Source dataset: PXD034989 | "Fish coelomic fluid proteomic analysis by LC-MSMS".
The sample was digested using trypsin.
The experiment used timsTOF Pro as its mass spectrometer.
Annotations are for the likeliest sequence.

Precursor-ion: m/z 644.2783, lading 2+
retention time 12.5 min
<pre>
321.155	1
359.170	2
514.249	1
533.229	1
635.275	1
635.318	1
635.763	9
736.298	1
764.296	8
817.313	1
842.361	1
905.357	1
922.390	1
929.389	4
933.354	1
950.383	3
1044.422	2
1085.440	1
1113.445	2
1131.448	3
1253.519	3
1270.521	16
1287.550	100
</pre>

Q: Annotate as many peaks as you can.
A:
842.361	y6
929.389	y7
1044.422	y8
1131.448	y9
359.170	b3
533.229	b5
764.296	b7
950.383	b8
1113.445	b9
321.155	y2-NH3
933.354	b8-NH3
736.298	a7
1085.440	a9
635.275	parent-H2O++
635.763	parent-NH3++
1287.550	parent

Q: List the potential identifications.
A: RSDSSC[Carbamidomethyl]AWYR
How sure: 99%

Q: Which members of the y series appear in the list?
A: y6, y7, y8 and y9.

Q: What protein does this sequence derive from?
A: Metalloproteinase inhibitor 2 (LOC113053130, A0A6P6KR84, Carassius auratus), residues 194 to 203; number of other genes with the same peptide: 9.

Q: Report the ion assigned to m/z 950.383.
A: Identity of m/z 950.383: b8 - the first 8 residues (RSDSSCAW), charge 1+.